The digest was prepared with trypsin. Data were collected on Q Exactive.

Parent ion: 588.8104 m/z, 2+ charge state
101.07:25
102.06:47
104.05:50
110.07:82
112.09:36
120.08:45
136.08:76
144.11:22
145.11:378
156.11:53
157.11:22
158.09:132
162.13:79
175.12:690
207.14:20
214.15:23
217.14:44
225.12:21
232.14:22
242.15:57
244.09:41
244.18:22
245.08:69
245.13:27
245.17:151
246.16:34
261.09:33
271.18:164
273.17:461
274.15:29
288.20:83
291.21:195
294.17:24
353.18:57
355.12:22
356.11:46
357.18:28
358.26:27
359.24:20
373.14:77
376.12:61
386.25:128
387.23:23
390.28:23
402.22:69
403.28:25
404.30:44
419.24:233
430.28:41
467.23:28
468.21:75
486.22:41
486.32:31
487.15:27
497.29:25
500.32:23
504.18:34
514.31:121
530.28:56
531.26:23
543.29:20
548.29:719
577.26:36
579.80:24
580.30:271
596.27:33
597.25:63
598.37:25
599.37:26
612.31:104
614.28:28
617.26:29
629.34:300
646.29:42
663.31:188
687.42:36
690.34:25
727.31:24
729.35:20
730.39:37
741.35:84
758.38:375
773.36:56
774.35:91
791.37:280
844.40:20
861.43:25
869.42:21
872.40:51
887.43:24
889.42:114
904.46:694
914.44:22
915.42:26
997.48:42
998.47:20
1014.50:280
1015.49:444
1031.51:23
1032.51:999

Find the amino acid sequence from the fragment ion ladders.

The precursor, m/z 588.8104 with charge state 2+, has neutral mass 1175.606 Da.

The y ions, taken from the C-terminus, build up from water plus a proton (19.018):
y1 175.12: +156.10 = R
y2 288.20: +113.08 = L/I
y3 419.24: +131.04 = M
y4 548.29: +129.05 = E
y5 663.31: +115.02 = D
y6 791.37: +128.06 = Q
y7 904.46: +113.09 = L/I
Intact peptide (MH+) less the final y ion: 272.15 = Q with the terminal +144.10

b series, read from the N-terminus, beginning at a proton (1.007):
b1 273.17: +272.16 = Q with the terminal +144.10
b2 386.25: +113.08 = L/I
b3 514.31: +128.06 = Q
b4 629.34: +115.03 = D
b5 758.38: +129.04 = E
b6 889.42: +131.04 = M
Mass difference, last b ion to MH+ minus H2O: 269.18 = a gap consistent with L/I + R

The peptide matched here is (itraq4)-QLQDEMLR; its mass is calculated as 1175.609 Da. The mass differences alone cannot distinguish L from I.

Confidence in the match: high
Peak identities: 101.07 is Q immonium | 102.06 is E immonium | 104.05 is M immonium | 112.09 is R-NH3 immonium | 145.11 is cleaved tag | 157.11 is y(1)-H2O | 158.09 is y(1)-NH3 | 175.12 is y(1) | 214.15 is int LQ-CO | 217.14 is int ML-CO | 242.15 is int LQ | 244.09 is int QD | 245.08 is int DE | 245.13 is int ML | 245.17 is a(1) | 261.09 is int EM | 271.18 is y(2)-NH3 | 273.17 is b(1) | 288.20 is y(2) | 355.12 is int QDE-H2O | 357.18 is int LQD | 358.26 is a(2) | 373.14 is int QDE | 376.12 is int DEM | 386.25 is b(2) | 402.22 is y(3)-NH3 | 419.24 is y(3) | 486.22 is int LQDE | 486.32 is a(3) | 497.29 is b(3)-NH3 | 504.18 is int QDEM | 514.31 is b(3) | 530.28 is y(4)-H2O | 531.26 is y(4)-NH3 | 548.29 is y(4) | 579.80 is p-H2O++ | 580.30 is p-NH3++ | 612.31 is b(4)-NH3 | 629.34 is b(4) | 646.29 is y(5)-NH3 | 663.31 is y(5) | 741.35 is b(5)-NH3 | 758.38 is b(5) | 773.36 is y(6)-H2O | 774.35 is y(6)-NH3 | 791.37 is y(6) | 861.43 is a(6) | 872.40 is b(6)-NH3 | 887.43 is y(7)-NH3 | 889.42 is b(6) | 904.46 is y(7)